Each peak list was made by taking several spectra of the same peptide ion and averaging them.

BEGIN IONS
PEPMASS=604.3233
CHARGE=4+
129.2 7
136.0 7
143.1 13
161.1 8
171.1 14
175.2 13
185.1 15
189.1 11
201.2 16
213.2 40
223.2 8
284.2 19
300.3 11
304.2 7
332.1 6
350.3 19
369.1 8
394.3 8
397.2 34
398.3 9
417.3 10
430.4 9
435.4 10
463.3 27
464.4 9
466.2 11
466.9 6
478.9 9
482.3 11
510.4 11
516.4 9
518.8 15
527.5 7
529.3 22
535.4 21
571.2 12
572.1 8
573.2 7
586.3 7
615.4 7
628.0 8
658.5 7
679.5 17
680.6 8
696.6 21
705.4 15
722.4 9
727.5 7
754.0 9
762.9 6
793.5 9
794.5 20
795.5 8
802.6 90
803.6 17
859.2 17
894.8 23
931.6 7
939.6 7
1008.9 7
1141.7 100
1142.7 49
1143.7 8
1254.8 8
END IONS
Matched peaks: 175.2 [y1] | 304.2 [y2] | 417.3 [y3] | 516.4 [y4] | 679.5 [y5] | 794.5 [y6] | 931.6 [y7] | 1141.7 [y9] | 1254.8 [y10] | 628.0 [y10^2] | 696.6 [y11^2] | 754.0 [y12^2] | 802.6 [y13^2] | 859.2 [y14^2] | 894.8 [y15^2] | 1008.9 [y17^2] | 705.4 [y18^3] | 189.1 [b2] | 171.1 [b2-H2O] | 284.2 [b3-H2O] | 161.1 [a2] | 535.4 [y13^3 or b15-H2O^3] | 793.5 [b8-H2O or y13-H2O^2] | 136.0 [Imm-Y] | 680.6 [y5 iso1] | 795.5 [y6 iso1] | 1142.7 [y9 iso1]
Matches:
#1 STLPDIAIPDHLPLHDYVLER [almost certain]
Calculated mass: 2413.2642 Da
Cleavages seen: 17 of 20

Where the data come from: Origin (species): Zea mays. These are HCD spectra. Fragments were measured at unit resolution, so match them within 0.5 m/z.